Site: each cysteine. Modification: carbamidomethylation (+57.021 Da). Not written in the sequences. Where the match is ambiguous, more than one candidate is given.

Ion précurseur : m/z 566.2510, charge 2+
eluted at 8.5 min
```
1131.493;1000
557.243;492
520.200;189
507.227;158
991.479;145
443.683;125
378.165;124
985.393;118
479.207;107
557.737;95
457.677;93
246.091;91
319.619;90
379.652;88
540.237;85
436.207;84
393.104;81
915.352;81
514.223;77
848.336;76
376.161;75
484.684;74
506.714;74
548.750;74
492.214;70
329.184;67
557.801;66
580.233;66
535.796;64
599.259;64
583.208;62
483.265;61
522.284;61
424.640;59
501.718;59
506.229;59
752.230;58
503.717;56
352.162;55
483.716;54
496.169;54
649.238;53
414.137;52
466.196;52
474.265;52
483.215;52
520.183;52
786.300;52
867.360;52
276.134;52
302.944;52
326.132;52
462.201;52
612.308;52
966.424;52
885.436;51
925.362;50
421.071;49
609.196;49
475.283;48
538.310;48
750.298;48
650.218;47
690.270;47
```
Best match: no reliable match

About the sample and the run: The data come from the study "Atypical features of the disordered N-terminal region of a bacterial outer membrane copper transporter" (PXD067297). Sampled organism(s): Caulobacter vibrioides NA1000. Sample conditions: strain: NA1000; medium: PYE. Digestion protease: trypsin. The measurements were made on timsTOF Pro.